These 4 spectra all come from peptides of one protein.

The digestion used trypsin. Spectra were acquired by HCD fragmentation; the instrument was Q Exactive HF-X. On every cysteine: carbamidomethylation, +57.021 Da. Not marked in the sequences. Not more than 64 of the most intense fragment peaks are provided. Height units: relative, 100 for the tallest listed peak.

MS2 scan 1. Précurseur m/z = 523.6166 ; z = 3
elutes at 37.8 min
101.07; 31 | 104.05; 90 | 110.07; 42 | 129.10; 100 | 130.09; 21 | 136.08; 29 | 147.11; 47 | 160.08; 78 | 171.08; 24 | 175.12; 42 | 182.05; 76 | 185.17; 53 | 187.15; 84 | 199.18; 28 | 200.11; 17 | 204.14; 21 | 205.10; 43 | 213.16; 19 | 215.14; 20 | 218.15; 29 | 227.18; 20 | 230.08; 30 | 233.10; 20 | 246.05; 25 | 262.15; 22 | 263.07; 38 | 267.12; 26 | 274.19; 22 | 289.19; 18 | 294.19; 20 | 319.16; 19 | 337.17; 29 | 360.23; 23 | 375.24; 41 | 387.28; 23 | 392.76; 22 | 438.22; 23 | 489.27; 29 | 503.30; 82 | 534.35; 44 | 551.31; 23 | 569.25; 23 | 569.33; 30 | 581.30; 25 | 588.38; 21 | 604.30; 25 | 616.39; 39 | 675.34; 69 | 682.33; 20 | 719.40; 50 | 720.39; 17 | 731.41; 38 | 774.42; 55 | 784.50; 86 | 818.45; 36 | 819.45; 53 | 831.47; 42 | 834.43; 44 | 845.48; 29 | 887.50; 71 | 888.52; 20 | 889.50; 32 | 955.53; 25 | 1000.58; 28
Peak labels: 129.10 y1-H2O, 104.05 imm. M, 887.50 y9, 675.34 y7, 774.42 y8, 719.40 y14++, 147.11 y1, 205.10 a2, 110.07 imm. H, 101.07 imm. Q, 569.33 y11++, 489.27 y5, 337.17 internal-AQH, 218.15 y2, 1000.58 y10, 604.30 y6, 438.22 internal-TAQH, 360.23 y4, 130.09 y1-NH3, 233.10 b2, 289.19 y3
Putative peptide: MTAQHILVADEAAAK, 0.99
Likely co-fragmented peptide: IKQIAQASDIQLSR/3 at m/z 524.31, with 175.12 y1, 262.15 y2, 375.24 y3, 503.30 y4, 616.39 y5, 731.41 y6, 818.45 y7, 955.53 b9

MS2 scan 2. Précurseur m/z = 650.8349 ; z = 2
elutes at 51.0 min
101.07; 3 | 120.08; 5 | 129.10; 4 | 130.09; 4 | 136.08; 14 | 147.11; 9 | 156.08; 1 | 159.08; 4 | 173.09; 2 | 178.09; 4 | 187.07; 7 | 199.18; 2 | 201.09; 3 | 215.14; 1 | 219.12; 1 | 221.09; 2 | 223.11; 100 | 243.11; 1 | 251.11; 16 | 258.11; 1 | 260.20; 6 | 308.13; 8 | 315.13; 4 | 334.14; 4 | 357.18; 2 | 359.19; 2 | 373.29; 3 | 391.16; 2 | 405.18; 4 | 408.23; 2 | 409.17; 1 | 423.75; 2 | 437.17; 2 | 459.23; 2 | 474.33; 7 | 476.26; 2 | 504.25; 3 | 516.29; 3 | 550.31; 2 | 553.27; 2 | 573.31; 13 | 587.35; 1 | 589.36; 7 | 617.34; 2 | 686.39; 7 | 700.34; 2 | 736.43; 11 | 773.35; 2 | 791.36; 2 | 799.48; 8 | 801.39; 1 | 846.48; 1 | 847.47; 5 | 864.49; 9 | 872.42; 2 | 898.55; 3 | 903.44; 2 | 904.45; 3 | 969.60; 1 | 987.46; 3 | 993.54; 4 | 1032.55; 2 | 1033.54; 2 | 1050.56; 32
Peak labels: 223.11 a2, 1050.56 y9, 251.11 b2, 136.08 imm. Y, 736.43 y6, 147.11 y1, 864.49 y7, 308.13 b3, 474.33 y4, 187.07 internal-GE, 589.36 y5, 260.20 y2, 847.47 y7-NH3, 120.08 imm. F, 405.18 internal-EQF, 993.54 y8, 130.09 y1-NH3, 129.10 y1-H2O, 159.08 internal-GE-CO, 315.13 internal-GEQ, 373.29 y3, 101.07 imm. Q, 1032.55 y9-H2O, 437.17 b4, 423.75 y7-H2O++, 221.09 internal-YG, 1033.54 y9-NH3, 846.48 y7-H2O, 258.11 internal-EQ, 215.14 internal-TL
Putative peptide: SYGEQFDTLLK, 0.99

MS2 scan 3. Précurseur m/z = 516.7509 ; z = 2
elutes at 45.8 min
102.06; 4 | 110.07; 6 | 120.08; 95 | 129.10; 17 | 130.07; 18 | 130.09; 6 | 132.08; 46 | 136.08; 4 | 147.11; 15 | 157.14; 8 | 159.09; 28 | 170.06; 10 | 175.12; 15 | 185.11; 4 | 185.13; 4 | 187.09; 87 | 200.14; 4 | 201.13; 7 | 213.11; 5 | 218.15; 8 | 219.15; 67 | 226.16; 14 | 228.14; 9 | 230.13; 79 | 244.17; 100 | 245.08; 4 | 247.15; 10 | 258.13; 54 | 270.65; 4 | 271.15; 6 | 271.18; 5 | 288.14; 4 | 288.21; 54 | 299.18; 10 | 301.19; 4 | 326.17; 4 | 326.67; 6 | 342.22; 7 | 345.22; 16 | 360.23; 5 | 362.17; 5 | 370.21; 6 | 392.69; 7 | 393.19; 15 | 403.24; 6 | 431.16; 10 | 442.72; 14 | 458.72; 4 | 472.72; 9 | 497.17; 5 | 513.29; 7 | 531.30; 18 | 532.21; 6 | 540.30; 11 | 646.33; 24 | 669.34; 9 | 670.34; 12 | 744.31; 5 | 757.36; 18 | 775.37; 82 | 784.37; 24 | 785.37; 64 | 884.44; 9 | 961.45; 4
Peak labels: 244.17 y2, 775.37 y6, 230.13 a2, 258.13 b2, 159.09 imm. W, 646.33 y5, 531.30 y4, 757.36 y6-H2O, 129.10 y1-H2O, 345.22 y3, 147.11 y1, 226.16 y2-H2O, 431.16 internal-WED, 472.72 y7-NH3++, 513.29 y4-H2O, 532.21 internal-EDWT, 130.09 y1-NH3, 961.45 y7, 102.06 imm. E
Putative peptide: AWEDWTPK, 0.99

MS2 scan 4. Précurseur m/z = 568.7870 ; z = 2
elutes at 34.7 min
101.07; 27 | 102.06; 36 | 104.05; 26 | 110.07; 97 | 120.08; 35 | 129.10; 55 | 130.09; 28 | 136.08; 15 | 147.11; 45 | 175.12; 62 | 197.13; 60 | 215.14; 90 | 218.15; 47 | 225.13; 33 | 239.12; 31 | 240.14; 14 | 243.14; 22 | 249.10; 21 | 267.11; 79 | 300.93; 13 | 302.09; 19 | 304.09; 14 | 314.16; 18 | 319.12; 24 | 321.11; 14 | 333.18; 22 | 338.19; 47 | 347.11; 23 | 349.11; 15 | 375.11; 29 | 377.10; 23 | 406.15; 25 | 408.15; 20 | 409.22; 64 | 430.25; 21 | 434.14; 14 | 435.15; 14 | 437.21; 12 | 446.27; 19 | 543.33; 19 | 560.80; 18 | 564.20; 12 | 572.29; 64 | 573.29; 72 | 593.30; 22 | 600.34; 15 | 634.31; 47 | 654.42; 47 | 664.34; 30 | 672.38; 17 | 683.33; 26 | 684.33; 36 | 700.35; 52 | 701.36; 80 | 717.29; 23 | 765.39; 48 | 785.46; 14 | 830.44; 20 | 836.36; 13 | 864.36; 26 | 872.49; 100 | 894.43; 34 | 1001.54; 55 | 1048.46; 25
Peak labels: 215.14 a2, 129.10 y1-H2O, 765.39 y7, 218.15 y2, 147.11 y1, 102.06 a1, 894.43 y8, 225.13 b2-H2O, 664.34 y6, 130.09 y1-NH3, 104.05 imm. M, 243.14 b2, 333.18 y3, 593.30 y5, 830.44 y8-CH4SO, 446.27 y4, 600.34 y6-CH4SO
Putative peptide: ELETAM(+15.99)LDAK, 0.99

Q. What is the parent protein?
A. Foldase protein PrsA (prsA, A0AAW8RA13, Carnobacterium divergens).

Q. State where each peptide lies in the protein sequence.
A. SYGEQFDTLLK (83-93), AWEDWTPK (130-137), MTAQHILVADEAAAK (138-152), ELETAMLDAK (240-249).

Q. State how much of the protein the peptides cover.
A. Of 307 residues, they cover 44 (14%).